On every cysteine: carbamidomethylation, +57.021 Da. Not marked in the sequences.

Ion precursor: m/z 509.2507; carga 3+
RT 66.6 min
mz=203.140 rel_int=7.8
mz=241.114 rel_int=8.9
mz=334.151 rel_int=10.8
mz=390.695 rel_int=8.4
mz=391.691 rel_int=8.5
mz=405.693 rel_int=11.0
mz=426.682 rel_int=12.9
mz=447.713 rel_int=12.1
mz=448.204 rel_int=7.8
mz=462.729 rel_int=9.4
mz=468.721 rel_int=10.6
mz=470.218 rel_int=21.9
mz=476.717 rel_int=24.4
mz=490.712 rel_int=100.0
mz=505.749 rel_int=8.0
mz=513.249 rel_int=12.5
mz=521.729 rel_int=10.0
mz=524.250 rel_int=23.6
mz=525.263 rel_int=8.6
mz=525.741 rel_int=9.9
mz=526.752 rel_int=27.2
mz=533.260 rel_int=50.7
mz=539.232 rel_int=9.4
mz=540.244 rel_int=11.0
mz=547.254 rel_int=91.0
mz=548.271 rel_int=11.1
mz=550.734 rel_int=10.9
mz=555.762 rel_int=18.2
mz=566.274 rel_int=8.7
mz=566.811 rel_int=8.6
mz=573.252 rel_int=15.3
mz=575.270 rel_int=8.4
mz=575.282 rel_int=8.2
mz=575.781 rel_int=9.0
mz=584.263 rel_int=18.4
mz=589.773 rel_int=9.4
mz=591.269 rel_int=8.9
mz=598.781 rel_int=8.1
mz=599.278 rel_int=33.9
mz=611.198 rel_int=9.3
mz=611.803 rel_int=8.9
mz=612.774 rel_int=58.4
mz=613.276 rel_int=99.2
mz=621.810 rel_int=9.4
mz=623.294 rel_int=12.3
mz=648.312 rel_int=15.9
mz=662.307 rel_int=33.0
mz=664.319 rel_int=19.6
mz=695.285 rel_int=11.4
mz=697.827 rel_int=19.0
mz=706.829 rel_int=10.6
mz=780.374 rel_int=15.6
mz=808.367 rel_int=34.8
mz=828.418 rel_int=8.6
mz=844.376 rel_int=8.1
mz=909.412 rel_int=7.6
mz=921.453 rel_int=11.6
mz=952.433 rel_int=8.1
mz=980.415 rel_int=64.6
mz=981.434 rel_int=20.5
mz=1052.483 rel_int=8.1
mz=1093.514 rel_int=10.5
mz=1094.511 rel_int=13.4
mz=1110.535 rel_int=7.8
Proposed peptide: GDLSGHFEHLMVAL [70%]
Observed mass: 1524.730 Da
Fragment assignments: y2 = 203.140 | b9++ = 490.712 | b10++ = 547.254 | y11-H2O++ = 611.803 | b11++ = 612.774 | b12++ = 662.307 | b13++ = 697.827 | b9 = 980.415

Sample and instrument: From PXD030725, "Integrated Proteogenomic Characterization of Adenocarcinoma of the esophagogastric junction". Sample origin: Homo sapiens. Experimental condition: material: esophagogastric junction tissue. Proteolysis: trypsin. Acquisition was done on autoflex.